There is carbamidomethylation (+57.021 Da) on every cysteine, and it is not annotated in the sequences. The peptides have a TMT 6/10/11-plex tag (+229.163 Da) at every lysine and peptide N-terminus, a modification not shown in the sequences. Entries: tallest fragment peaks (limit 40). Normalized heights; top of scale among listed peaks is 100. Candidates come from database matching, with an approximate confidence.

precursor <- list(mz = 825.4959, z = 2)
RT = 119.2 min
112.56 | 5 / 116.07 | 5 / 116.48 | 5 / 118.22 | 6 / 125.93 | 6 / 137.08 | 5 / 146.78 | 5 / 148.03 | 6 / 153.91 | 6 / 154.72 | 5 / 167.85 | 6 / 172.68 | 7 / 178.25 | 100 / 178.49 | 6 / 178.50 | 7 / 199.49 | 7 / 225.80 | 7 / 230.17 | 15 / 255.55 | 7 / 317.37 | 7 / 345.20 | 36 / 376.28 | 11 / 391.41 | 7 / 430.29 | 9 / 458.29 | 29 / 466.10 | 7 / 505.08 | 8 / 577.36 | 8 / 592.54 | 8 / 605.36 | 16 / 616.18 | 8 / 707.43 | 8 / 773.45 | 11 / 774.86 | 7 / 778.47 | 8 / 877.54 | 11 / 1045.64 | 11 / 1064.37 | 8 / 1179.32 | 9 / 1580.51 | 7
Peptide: DIFPAVAW[Dioxidation]LK
Match confidence: very likely
Elemental formula: C74[13C]8H126N14[15N]2O19; Calculated mass: 1648.9594 Da; Explained intensity: 38%; Cleavages seen: 7 of 9; From protein: Glyoxalase/bleomycin resistance protein/dioxygenase (Dhaf_1334, B8G272); Position in protein: 81-90; Taxon: Desulfitobacterium hafniense
Assignments:
- intact tag, 230.17
- b1, 345.20
- y1, 376.28
- a2, 430.29
- b2, 458.29
- a3, 577.36
- b3, 605.36
- y3, 707.43
- b5, 773.45
- y4, 778.47
- y5, 877.54
- y7, 1045.64

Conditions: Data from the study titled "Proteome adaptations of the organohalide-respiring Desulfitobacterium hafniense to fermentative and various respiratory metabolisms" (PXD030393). Sample origin: Desulfitobacterium hafniense DCB-2. Experimental condition: strain: DCB-2; material: cells; extract: OFF-Gel peptide fraction; fraction: 06. Digested with trypsin. Tandem mass spectra were obtained on Orbitrap Fusion Lumos by means of HCD fragmentation.